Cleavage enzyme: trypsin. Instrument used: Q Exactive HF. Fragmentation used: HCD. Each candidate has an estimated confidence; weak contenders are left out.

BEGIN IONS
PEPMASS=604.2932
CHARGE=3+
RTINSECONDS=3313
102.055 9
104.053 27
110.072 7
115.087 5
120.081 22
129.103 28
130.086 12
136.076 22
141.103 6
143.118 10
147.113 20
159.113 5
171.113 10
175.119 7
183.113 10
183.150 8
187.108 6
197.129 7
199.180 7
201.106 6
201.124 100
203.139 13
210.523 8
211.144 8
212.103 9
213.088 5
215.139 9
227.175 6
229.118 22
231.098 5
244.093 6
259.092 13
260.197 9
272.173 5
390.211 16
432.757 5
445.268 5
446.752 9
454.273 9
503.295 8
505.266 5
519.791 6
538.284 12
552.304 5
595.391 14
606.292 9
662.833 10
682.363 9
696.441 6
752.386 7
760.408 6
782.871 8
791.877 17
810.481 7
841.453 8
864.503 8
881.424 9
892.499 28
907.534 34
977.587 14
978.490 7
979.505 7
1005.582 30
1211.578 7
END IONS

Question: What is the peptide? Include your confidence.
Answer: DLEELSDKEAEEYLK
ID confidence: confident

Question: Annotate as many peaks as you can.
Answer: 102.055 Imm-E, 129.103 y1-18, 130.086 y1-17, 136.076 Imm-Y, 147.113 y1, 201.124 a2, 229.118 b2, 260.197 y2, 505.266 y8^2, 552.304 y4, 606.292 y10^2, 662.833 y11^2, 752.386 y6, 782.871 y13-18^2, 791.877 y13^2, 881.424 y7, 1211.578 y10